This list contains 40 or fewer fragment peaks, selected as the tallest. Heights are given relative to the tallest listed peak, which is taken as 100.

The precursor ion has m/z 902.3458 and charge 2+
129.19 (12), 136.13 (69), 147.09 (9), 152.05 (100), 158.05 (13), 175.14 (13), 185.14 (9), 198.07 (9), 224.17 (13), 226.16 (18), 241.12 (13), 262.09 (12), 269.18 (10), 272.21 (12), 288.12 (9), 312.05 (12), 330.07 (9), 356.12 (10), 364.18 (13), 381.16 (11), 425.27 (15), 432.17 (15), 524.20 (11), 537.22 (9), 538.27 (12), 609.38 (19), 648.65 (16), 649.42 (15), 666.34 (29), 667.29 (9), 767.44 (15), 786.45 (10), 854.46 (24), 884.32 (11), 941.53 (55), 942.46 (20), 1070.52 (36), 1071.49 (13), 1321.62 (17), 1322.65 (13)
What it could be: {"ASQS[Phospho]S[Phospho]LESSTGPSYSR": "45%", "AS[Phospho]QSS[Phospho]LESSTGPSYSR": "40%", "AS[Phospho]QS[Phospho]SLESSTGPSYSR": "10%"}
Source protein: Regulating synaptic membrane exocytosis protein 2 (Rims2, Q9EQZ7)
Taxon: Mus musculus
What each peak is (top candidate): {"175.14": "y1", "262.09": "y2", "425.27": "y3", "609.38": "y5", "666.34": "y6", "767.44": "y7", "854.46": "y8", "941.53": "y9", "1070.52": "y10", "158.05": "y1-NH3", "269.18": "b3-H2O", "356.12": "b4-H3PO4", "136.13": "immonium Y", "667.29": "y6 13C", "942.46": "y9 13C", "1071.49": "y10 13C"}

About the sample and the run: Species: Mus musculus. Spectra were acquired on Orbitrap Fusion Lumos. Fragment masses are of low resolution, good to about 0.5 m/z.